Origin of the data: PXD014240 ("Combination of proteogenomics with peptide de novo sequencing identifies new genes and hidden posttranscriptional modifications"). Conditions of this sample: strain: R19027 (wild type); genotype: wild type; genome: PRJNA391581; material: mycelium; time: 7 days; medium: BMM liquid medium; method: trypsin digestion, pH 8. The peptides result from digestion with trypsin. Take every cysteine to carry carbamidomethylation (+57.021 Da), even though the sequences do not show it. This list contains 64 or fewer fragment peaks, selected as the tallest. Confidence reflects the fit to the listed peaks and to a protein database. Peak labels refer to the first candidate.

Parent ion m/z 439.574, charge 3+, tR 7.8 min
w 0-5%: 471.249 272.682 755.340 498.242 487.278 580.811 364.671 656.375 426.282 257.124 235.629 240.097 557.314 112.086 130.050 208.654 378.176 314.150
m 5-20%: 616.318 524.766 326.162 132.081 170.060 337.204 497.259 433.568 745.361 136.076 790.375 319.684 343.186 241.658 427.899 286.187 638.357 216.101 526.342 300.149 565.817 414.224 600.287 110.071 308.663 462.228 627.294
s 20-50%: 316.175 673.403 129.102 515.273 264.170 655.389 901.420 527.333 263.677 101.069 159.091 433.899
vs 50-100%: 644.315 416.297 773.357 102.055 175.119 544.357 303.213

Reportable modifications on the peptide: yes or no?
None.

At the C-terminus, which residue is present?
Residue: arginine (R).

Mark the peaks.
102.055: imm E; 112.086: imm R-NH3; 159.091: imm W; 175.119: y1; 208.654: y3^2; 264.170: y4-NH3^2; 272.682: y4^2; 286.187: y2-NH3; 303.213: y2; 314.150: b5-NH3^2; 326.162: b2-NH3; 337.204: y5^2; 343.186: b2; 378.176: b6-H2O^2; 414.224: b3; 416.297: y3; 433.568: precursor-H2O^3; 433.899: precursor-NH3^3; 487.278: a4; 497.259: b4-H2O; 498.242: b4-NH3; 515.273: b4; 526.342: y4-H2O; 527.333: y4-NH3; 544.357: y4; 565.817: y9^2; 616.318: a5; 627.294: b5-NH3; 644.315: b5; 655.389: y5-H2O; 656.375: y5-NH3; 673.403: y5; 745.361: a6; 755.340: b6-H2O; 773.357: b6; 901.420: b7

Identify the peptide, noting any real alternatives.
WRATEEQIKR (very strong)

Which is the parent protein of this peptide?
J domain-containing protein (SMACR_01211, A0A8S8ZQ27), residues 113 to 122.

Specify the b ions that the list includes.
b2, b3, b4, b5, b6 and b7.

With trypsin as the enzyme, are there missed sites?
The chain stayed uncut after R2 and K9, which makes 2.

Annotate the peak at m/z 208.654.
m/z 208.654 = y3^2; the last 3 residues (IKR), charge 2+.